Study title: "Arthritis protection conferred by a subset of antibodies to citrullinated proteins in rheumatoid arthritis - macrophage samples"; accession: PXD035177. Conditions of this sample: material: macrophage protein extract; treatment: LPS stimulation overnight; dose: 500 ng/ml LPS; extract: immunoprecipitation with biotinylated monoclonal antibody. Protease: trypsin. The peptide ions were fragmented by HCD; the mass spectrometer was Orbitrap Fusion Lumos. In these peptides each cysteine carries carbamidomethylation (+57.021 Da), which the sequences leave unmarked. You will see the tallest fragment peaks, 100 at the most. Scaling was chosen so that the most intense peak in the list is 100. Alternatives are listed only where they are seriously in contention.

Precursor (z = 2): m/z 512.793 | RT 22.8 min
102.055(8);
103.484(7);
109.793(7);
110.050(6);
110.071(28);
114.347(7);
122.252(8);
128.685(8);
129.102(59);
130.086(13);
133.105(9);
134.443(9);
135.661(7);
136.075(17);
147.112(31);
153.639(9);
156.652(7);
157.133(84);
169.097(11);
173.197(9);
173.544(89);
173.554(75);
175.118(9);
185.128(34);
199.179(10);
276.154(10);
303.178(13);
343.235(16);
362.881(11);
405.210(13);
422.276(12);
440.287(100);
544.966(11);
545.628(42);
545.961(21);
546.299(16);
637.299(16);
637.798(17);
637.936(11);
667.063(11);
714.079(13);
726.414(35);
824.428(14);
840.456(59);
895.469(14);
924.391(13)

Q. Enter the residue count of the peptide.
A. The peptide has 10 residues.

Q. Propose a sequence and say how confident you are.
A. ALNSQAPPVK - very strong, 99%

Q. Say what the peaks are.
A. {"y1-H2O": 129.102, "y1-NH3": 130.086, "y1": 147.112, "a2": 157.133, "b2": 185.128, "y3": 343.235, "y4-H2O": 422.276, "y4": 440.287, "y7": 726.414, "y8": 840.456}

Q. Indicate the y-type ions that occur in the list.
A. y1, y3, y4, y7 and y8.